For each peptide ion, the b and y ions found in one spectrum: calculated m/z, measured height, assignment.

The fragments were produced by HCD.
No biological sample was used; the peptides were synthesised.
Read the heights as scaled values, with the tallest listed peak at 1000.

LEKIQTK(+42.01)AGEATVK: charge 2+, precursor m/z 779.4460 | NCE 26
(147.113, 140) <y(1)>
(243.134, 100) <b(2)>
(246.181, 90) <y(2)>
(347.229, 40) <y(3)>
(371.229, 240) <b(3)>
(418.266, 130) <y(4)>
(484.313, 540) <b(4)>
(604.330, 190) <y(6)>
(612.372, 190) <b(5)>
(656.859, 40) <b(12)++>
(658.383, 1000) <y(12)++>
(675.367, 300) <y(7)>
(706.393, 30) <b(13)++>
(713.419, 90) <b(6)>
(722.904, 190) <y(13)++>
(845.473, 210) <y(8)>
(883.525, 150) <b(7)>
(946.520, 540) <y(9)>
(954.562, 120) <b(8)>
(1074.579, 890) <y(10)>
(1140.626, 100) <b(10)>
(1187.663, 560) <y(11)>
(1211.663, 40) <b(11)>
(1312.711, 80) <b(12)>
(1315.758, 80) <y(12)>
(1411.779, 80) <b(13)>

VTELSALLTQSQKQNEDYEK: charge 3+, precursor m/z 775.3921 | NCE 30
(147.113, 380) <y(1)>
(201.123, 900) <b(2)>
(276.155, 210) <y(2)>
(330.166, 530) <b(3)>
(439.219, 400) <y(3)>
(443.250, 180) <b(4)>
(527.246, 140) <y(8)++>
(554.246, 360) <y(4)>
(634.791, 220) <y(10)++>
(683.288, 420) <y(5)>
(698.821, 140) <y(11)++>
(749.344, 760) <y(12)++>
(805.886, 710) <y(13)++>
(862.429, 510) <y(14)++>
(897.947, 330) <y(15)++>
(941.463, 1000) <y(16)++>
(998.005, 500) <y(17)++>
(1053.485, 710) <y(8)>
(1062.526, 360) <y(18)++>
(1181.543, 240) <y(9)>
(1268.575, 860) <y(10)>
(1396.634, 360) <y(11)>
(1497.682, 710) <y(12)>
(1610.766, 280) <y(13)>

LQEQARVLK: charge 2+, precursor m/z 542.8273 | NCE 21
(147.113, 520) <y(1)>
(242.150, 1000) <b(2)>
(260.197, 120) <y(2)>
(371.193, 140) <b(3)>
(413.233, 140) <b(7)++>
(422.256, 130) <y(7)++>
(469.775, 260) <b(8)++>
(486.285, 210) <y(8)++>
(586.404, 100) <y(5)>
(714.462, 140) <y(6)>
(825.458, 320) <b(7)>
(843.505, 820) <y(7)>
(938.542, 720) <b(8)>